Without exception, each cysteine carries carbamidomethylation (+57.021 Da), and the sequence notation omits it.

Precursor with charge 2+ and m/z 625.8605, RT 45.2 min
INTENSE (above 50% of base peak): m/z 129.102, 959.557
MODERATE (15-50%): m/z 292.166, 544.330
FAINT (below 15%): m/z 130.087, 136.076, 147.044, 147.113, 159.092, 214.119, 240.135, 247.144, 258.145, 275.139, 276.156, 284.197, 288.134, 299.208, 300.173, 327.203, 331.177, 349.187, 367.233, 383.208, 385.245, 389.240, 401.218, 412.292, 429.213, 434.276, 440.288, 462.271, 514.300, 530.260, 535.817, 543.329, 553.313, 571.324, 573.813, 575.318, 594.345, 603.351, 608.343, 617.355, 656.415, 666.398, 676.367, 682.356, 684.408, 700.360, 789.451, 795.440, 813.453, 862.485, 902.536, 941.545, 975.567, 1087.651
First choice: YKGLLTWLEK, 0.99
Modified residues: none; Formula: C61H95N13O15; Calculated mass: 1249.7071 Da; Error: -0.5 ppm; Bonds covered: 9 of 9; Precursor neutral mass: 1249.706 Da
Marked peaks: {"y1-H2O": 129.102, "y1-NH3": 130.087, "Y immonium": 136.076, "y1": 147.113, "W immonium": 159.092, "y2-H2O": 258.145, "b2-NH3": 275.139, "y2": 276.156, "int. GLL": 284.197, "int. TW": 288.134, "b2": 292.166, "int. KGL": 299.208, "int. WL": 300.173, "b3-H2O": 331.177, "b3": 349.187, "int. LTW-H2O": 383.208, "int. GLLT": 385.245, "y3": 389.240, "int. LTW": 401.218, "int. KGLL": 412.292, "int. WLE": 429.213, "a4": 434.276, "b4": 462.271, "int. LLTW": 514.300, "int. TWLE": 530.260, "y9-NH3++": 535.817, "y9++": 544.330, "y4": 575.318, "y5": 676.367, "y6": 789.451, "b7": 862.485, "y7": 902.536, "y8-H2O": 941.545, "y8": 959.557, "b8": 975.567, "y9": 1087.651}

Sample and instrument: Sample conditions: run type: standard. Fragmentation | HCD. The peptides are synthetic standards.